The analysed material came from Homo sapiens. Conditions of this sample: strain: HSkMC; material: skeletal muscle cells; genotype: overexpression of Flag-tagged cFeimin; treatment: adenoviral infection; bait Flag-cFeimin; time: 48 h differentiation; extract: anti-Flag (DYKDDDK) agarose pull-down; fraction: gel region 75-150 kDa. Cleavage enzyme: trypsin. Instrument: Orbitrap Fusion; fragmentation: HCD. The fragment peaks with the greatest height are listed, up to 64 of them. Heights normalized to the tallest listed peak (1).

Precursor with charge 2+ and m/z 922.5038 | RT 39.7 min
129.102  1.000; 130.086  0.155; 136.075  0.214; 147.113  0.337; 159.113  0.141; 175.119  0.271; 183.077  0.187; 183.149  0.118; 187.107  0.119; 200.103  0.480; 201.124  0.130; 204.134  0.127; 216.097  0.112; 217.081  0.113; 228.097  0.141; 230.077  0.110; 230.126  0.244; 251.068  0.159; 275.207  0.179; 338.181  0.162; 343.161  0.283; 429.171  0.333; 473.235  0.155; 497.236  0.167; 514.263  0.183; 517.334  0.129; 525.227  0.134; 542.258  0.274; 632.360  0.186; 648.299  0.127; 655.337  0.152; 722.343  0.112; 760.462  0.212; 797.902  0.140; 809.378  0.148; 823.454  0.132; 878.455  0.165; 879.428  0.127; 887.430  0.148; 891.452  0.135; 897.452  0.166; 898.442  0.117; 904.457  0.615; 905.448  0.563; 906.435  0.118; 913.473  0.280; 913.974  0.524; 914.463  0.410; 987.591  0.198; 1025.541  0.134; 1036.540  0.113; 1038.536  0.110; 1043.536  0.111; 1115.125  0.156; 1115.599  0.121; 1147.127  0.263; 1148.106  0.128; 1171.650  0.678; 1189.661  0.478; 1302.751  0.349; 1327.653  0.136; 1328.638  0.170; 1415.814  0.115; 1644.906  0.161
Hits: {"AQNDLIW[Oxidation]NIKDELKK": "strong, 90%"}
Monoisotopic mass: 1842.9840 Da | Matched intensity: 50% | Cleavages seen: 10 of 14 | Protein match: Poly [ADP-ribose] polymerase 1 (PARP1, P09874) | Position in protein: 240-254
Annotation:
mz,ion
129.10,y1-H2O
130.09,y1-NH3
147.11,y1
183.08,b2-NH3
200.10,b2
275.21,y2
343.16,internal NDL
429.17,b4
514.26,a5
517.33,y4
525.23,b5-NH3
542.26,b5
632.36,y5
655.34,b6
760.46,y6
878.46,y14-NH3^2
913.97,precursor-NH3^2
987.59,y8
1171.65,y9-H2O
1189.66,y9
1302.75,y10
1327.65,b11
1415.81,y11
1644.91,y13